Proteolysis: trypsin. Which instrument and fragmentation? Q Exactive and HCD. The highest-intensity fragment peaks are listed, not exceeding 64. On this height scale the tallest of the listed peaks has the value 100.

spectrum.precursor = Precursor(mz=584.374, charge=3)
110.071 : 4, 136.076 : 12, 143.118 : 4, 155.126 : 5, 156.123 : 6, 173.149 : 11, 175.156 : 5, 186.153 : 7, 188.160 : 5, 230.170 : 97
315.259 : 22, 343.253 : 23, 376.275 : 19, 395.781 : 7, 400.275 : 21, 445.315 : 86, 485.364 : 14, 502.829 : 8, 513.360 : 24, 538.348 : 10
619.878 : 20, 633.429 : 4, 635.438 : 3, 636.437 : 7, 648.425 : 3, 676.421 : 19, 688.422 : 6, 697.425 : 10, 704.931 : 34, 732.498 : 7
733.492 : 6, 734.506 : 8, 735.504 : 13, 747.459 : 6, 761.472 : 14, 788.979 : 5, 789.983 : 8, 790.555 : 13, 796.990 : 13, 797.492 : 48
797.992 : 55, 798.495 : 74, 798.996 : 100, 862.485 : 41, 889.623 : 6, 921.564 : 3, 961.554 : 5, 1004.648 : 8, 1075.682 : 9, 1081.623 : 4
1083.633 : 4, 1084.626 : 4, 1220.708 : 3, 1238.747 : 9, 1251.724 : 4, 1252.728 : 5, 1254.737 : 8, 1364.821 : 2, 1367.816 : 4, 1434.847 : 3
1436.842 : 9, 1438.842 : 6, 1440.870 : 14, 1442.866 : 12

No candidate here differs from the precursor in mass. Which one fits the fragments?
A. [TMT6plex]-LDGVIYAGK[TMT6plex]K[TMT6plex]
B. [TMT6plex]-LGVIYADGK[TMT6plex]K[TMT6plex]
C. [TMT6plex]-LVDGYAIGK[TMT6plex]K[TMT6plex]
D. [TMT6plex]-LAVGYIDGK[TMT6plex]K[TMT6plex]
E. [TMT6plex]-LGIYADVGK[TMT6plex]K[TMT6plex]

E fits best. Number of matched b and y ions: 7 for A, 9 for B, 7 for C, 10 for D and 20 for E.

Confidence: near certain, 99%
Interpreted peaks: 136.08 [imm Y], 230.17 [intact tag], 315.26 [a1+], 343.25 [b1+], 376.28 [y1+], 395.78 [y3++], 400.28 [b2+], 445.32 [y4++], 485.36 [a3+], 502.83 [y5++], 513.36 [b3+], 538.35 [y6++], 619.88 [y7++], 648.43 [a4+], 676.42 [b4+], 688.42 [b9++], 704.93 [y9++], 747.46 [b5+], 790.56 [y3+], 862.49 [b6+], 889.62 [y4+], 961.55 [b7+], 1004.65 [y5+], 1075.68 [y6+], 1238.75 [y7+]